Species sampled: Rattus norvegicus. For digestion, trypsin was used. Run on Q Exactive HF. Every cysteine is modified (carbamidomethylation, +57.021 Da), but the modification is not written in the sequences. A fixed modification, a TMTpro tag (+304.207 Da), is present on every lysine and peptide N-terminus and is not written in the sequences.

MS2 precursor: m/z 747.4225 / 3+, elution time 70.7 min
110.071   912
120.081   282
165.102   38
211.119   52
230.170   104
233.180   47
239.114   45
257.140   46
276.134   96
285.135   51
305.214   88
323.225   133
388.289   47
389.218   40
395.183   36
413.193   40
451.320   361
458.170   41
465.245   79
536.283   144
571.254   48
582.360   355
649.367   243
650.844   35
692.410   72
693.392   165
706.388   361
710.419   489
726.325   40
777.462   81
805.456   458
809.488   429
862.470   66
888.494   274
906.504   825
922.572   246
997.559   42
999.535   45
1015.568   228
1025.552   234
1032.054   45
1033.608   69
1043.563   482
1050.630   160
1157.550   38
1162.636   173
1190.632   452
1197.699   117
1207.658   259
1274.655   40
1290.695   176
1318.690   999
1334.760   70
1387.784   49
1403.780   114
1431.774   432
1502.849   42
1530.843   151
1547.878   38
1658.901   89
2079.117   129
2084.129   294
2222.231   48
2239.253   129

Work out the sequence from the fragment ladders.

The precursor m/z of 747.4225 at charge 3+ translates to a neutral mass of 2239.246 Da.

y ladder, starting at 19.018 for water plus a proton, read from the C-terminus:
y1 451.320: +432.302 = K(+304.21)
y2 582.360: +131.040 = M
y3 710.419: +128.059 = Q
y4 809.488: +99.069 = V
y5 922.572: +113.084 = L/I
y6 1050.630: +128.058 = Q
y7 1197.699: +147.069 = F
y8 1334.760: +137.061 = H
Last y -> MH+ (whole peptide): 905.49 = a gap of unknown composition

The b ions, taken from the N-terminus, build up from a proton (1.007):
b1 465.245: +464.238 = C(+57.02) with the terminal +304.21
b2 536.283: +71.038 = A
b3 649.367: +113.084 = L/I
b4 706.388: +57.021 = G
b5 805.456: +99.068 = V
b6 906.504: +101.048 = T
b7 1043.563: +137.059 = H
b8 1190.632: +147.069 = F
b9 1318.690: +128.058 = Q
b10 1431.774: +113.084 = L/I
b11 1530.843: +99.069 = V
b12 1658.901: +128.058 = Q
From the final b ion to the full peptide (MH+, water subtracted): 563.34 = possibly K(+304.21) + M (order not shown)

The peptide in the match is CAIGVTHFQLVQMK, at 2239.247 Da by calculation. The ladders do not distinguish L from I.

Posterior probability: 99%
Ions assigned:
- 1318.690: b9
- 110.071: Imm-H
- 906.504: b6
- 710.419: y3
- 1043.563: b7
- 805.456: b5
- 1190.632: b8
- 1431.774: b10
- 809.488: y4
- 451.320: y1
- 706.388: b4
- 582.360: y2
- 120.081: Imm-F
- 922.572: y5
- 649.367: b3
- 1025.552: b7-H2O
- 1015.568: a7
- 1290.695: a9
- 1162.636: a8
- 693.392: y3-NH3
- 1050.630: y6
- 1530.843: b11
- 536.283: b2
- 1197.699: y7
- 1403.780: a10
- 276.134: internal FQ
- 1658.901: b12
- 305.214: whole tag
- 777.462: a5
- 465.245: b1
- 692.410: y3-H2O
- 1334.760: y8
- 1033.608: y6-NH3
- 211.119: internal TH-CO
- 285.135: internal HF
- 257.140: internal HF-CO
- 239.114: internal TH
- 1502.849: a11
- 389.218: internal FQL
- 413.193: internal HFQ
- 650.844: b9-H2O++